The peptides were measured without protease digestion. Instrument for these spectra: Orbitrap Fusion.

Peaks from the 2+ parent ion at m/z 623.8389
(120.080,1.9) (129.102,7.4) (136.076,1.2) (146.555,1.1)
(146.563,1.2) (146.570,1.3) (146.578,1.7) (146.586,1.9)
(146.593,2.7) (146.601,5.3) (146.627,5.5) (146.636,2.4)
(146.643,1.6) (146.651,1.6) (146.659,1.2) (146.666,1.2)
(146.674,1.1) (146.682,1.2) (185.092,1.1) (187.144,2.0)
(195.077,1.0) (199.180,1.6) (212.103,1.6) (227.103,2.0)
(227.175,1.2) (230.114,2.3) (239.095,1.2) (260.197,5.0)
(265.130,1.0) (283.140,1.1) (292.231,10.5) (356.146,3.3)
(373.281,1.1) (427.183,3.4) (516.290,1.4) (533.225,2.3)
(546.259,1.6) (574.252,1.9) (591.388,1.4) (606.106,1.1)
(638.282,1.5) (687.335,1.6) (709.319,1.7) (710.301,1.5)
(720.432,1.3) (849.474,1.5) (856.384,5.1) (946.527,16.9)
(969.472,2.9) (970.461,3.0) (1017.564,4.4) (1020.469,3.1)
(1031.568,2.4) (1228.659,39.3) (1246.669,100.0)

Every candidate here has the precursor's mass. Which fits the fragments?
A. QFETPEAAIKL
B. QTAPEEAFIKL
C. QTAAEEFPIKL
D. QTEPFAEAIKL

Answer: B
Number of matched b and y ions: 2 for A, 8 for B, 5 for C and 4 for D.

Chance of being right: 99%
Ion assignments:
- 120.080: imm. F
- 212.103: b2-H2O
- 230.114: b2
- 260.197: y2
- 283.140: b3-H2O
- 373.281: y3
- 591.388: y5
- 638.282: b6-H2O
- 709.319: b7-H2O
- 710.301: b7-NH3
- 720.432: y6
- 849.474: y7
- 856.384: b8-H2O
- 946.527: y8
- 969.472: b9-H2O
- 970.461: b9-NH3
- 1017.564: y9
- 1246.669: p